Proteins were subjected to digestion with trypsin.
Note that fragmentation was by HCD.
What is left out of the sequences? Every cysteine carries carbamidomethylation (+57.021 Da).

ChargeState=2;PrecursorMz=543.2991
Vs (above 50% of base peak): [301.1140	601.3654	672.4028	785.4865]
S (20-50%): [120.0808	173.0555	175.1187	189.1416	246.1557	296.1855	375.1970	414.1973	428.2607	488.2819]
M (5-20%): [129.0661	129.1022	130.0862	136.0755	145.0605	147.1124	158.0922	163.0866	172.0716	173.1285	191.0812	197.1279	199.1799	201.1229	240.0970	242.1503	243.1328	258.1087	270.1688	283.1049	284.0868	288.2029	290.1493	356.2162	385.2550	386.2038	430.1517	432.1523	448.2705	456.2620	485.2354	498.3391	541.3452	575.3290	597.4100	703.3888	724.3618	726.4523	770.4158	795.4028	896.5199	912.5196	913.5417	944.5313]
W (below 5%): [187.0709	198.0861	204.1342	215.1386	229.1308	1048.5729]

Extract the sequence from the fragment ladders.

The 2+ precursor at m/z 543.2991 corresponds to a neutral mass of 1084.584 Da.

Series: y; read from: C-terminus; start: water plus a proton (19.018):
y1 175.1187: +156.1009 = R
y2 246.1557: +71.0370 = A
y3 375.1970: +129.0413 = E
y4 488.2819: +113.0849 = L/I
y5 601.3654: +113.0835 = L/I
y6 672.4028: +71.0374 = A
y7 785.4865: +113.0837 = L/I
y8 913.5417: +128.0552 = Q
From the end of the y ladder to the whole peptide (MH+): 172.05 = a gap (could be D + G, in either order)

b ladder from the N-terminus, baseline proton = 1.007:
b? 173.0555: +172.0482 = a gap (could be D + G, in either order)
b? 301.1140: +128.0585 = Q
b? 414.1973: +113.0833 = L/I
b? 485.2354: +71.0381 = A

Together the steps give {172.0482}QLALLEAR, with each open stretch written as its mass. I and L are not distinguished.

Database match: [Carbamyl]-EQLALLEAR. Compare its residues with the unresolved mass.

The gap of 172.0482 is [Carbamyl]-E, calculated 172.048.
Whole peptide: calculated 1084.588 Da, measured 1084.584.

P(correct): 0.99
What each peak is: 672.4028 -> y6, 601.3654 -> y5, 785.4865 -> y7, 301.1140 -> b2, 246.1557 -> y2, 488.2819 -> y4, 173.0555 -> b1, 414.1973 -> b3, 175.1187 -> y1, 375.1970 -> y3, 913.5417 -> y8, 145.0605 -> a1, 485.2354 -> b4, 448.2705 -> y8-H2O(2+), 242.1503 -> QL internal, 356.2162 -> LLE internal, 284.0868 -> b2-NH3, 896.5199 -> y8-NH3, 158.0922 -> y1-NH3, 386.2038 -> a3, 243.1328 -> LE internal, 283.1049 -> b2-H2O, 229.1308 -> y2-NH3, 215.1386 -> LE-CO internal